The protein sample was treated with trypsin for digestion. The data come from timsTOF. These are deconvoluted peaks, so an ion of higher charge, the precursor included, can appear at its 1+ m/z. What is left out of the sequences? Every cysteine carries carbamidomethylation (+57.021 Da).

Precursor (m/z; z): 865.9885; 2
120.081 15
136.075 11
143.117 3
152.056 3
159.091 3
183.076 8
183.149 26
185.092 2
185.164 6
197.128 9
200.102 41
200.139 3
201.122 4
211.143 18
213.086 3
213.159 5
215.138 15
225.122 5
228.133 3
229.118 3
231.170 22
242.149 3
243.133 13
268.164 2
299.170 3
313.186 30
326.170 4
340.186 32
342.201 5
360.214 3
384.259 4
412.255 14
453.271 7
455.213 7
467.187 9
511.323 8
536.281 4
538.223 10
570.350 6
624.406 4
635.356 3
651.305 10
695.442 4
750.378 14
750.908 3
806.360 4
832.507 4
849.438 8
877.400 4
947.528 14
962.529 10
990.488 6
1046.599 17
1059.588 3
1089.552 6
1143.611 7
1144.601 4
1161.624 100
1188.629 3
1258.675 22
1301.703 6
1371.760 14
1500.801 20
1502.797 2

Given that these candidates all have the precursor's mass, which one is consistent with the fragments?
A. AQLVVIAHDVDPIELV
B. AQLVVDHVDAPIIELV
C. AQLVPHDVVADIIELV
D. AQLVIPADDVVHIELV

Final answer: A, AQLVVIAHDVDPIELV. The counts of b and y ions that match are 17 for A, 10 for B, 9 for C and 9 for D.

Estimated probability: 99%
Assigned peaks: b2-NH3 183.076, int PI-CO 183.149, int DP-CO 185.092, b2 200.102, int PI 211.143, int DP 213.086, y2-H2O 213.159, int IE-CO 215.138, int IE-H2O 225.122, y2 231.170, int QL 242.149, int IE 243.133, b3 313.186, int DPI 326.170, int PIE 340.186, y3-H2O 342.201, y3 360.214, a4 384.259, b4 412.255, int PIEL 453.271, int DPIE 455.213, int HDVD 467.187, b5 511.323, y5 570.350, b6 624.406, b7 695.442, b14^2 750.908, b8 832.507, b9 947.528, b10 1046.599, y10-H2O 1089.552, b11-H2O 1143.611, b11-NH3 1144.601, b11 1161.624, b12 1258.675, y12-H2O 1301.703, b13 1371.760, b14 1500.801